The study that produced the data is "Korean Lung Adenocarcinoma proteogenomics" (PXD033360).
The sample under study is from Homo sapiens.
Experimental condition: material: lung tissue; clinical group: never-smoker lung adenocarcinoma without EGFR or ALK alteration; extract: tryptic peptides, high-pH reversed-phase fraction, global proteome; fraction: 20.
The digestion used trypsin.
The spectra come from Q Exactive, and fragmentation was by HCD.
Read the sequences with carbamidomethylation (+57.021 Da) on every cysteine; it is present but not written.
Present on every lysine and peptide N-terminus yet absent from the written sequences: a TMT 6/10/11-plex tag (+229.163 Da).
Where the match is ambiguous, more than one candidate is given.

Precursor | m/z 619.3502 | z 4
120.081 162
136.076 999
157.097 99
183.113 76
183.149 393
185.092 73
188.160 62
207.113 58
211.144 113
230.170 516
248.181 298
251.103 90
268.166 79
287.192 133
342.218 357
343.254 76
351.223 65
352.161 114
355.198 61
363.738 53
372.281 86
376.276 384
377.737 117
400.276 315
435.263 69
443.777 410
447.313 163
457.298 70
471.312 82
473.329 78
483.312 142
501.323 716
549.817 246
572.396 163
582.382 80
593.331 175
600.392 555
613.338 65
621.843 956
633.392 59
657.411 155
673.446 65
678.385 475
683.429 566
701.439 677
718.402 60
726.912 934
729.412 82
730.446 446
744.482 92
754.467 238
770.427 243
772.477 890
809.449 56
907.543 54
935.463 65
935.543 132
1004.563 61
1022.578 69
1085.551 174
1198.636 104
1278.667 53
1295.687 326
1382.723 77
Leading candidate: GITVTAYSPLGSPDRPWAK
How sure: 99%
PTMs: only the fixed ones
Elemental formula: C108[13C]8H182N26[15N]2O31
Precursor error: -0.7 ppm
Bonds covered: 17 of 18
Order not shown by the fragments: P13-D14
Explained peaks: 136.076 [Y immonium], 621.843 [y9++], 726.912 [y11++], 772.477 [b6], 501.323 [b3], 701.439 [b5], 683.429 [b5-H2O], 600.392 [b4], 230.170 [whole tag], 678.385 [y10++], 730.446 [y4], 443.777 [y5++], 183.149 [int(PL-CO)], 376.276 [y1], 400.276 [b2], 549.817 [y7++], 770.427 [y12++], 754.467 [b6-H2O], 593.331 [y8++], 572.396 [a4], 447.313 [y2], 483.312 [b3-H2O], 287.192 [b1], 935.543 [b7], 211.144 [int(PL)], 157.097 [int(SP-CO)], 744.482 [a6], 251.103 [int(YS)], 372.281 [a2], 582.382 [b4-H2O], 268.166 [int(PLG)], 473.329 [a3], 185.092 [int(SP)], 1022.578 [b8], 435.263 [y5-NH3++], 673.446 [a5], 1004.563 [b8-H2O], 355.198 [int(SPLG)], 718.402 [y11-NH3++], 633.392 [y3], 907.543 [a7]